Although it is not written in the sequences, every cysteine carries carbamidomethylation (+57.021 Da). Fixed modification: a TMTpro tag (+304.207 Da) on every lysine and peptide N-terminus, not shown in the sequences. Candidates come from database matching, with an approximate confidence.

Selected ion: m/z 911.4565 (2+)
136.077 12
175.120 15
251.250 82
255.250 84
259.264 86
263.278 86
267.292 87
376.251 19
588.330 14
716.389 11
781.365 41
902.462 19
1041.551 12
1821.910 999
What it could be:
#1 APDQPLDSPYVCR: 0.90
Mods: only the fixed ones; Elemental formula: C73[13C]7H125N19[15N]2O25S; Monoisotopic mass: 1820.9052 Da; Precursor mass error: -3.7 ppm; Share of listed intensity explained: 73%; Bond coverage: 5 of 12; Precursor neutral mass: 1820.898 Da
Ions assigned:
136.077,imm Y
175.120,y1+
376.251,b1+
588.330,b3+
716.389,b4+
781.365,y6+
902.462,parent-H2O++
1041.551,b7+
1821.910,parent+

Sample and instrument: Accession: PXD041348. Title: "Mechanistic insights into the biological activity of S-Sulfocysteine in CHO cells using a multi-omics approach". Origin (species): Cricetulus griseus. Recorded for this sample: run type: fraction series; strain: CHO-K1 GS; material: cells; extract: tryptic peptides, high pH reversed-phase fraction; fraction: fraction 2. The proteins were cleaved with trypsin. The peptides were measured on timsTOF Pro.